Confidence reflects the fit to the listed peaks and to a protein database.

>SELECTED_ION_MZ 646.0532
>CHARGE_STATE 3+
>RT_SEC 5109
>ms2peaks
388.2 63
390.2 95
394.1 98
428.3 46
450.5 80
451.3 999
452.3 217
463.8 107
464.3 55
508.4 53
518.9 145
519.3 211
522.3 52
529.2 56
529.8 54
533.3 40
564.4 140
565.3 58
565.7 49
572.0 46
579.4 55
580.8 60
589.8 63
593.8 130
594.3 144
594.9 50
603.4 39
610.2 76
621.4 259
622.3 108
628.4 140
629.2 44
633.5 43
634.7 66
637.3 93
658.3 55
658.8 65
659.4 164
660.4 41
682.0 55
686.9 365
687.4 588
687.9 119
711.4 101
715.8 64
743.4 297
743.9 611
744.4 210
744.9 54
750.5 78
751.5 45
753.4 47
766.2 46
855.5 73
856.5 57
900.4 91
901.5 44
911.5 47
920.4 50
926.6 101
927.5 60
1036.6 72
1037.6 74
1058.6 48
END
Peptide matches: {"[TMTpro]-LIQPVAMEEGLK[TMTpro]": "confident, 99%"}
Molecular formula: C75[13C]14H152N16[15N]4O24S
Precursor error: +0.9 ppm
Backbone bonds with an ion: 7 of 11
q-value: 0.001
From protein: Elongation factor Tu (tuf, A0A291QDM5)
Organism: Streptomyces formicae
Precursor neutral mass: 1935.138 Da
Order taken from the database: L1-Q3, P4-V5, M7-E8
Matched peaks: 390.2 -> a1, 451.3 -> y1, 452.3 -> y1 iso1, 463.8 -> b6^2+, 564.4 -> y2, 565.3 -> y2 iso1, 594.3 -> b8^2+, 603.4 -> y3-18, 621.4 -> y3, 622.3 -> y3 iso1, 659.4 -> b3, 660.4 -> b3 iso1, 686.9 -> b10^2+, 743.9 -> b11^2+, 750.5 -> y4, 751.5 -> y4 iso1, 855.5 -> b5, 926.6 -> b6, 927.5 -> b6 iso1

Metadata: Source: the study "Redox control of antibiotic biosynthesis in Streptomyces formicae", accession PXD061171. The sample was obtained from Streptomyces formicae. Sample details: material: whole-cell biomass; medium: SFM agar; time: 5 days growth. The protease used was trypsin. Spectra were recorded on Orbitrap Eclipse using CID fragmentation. Expect fragment mass errors of up to 0.5 m/z.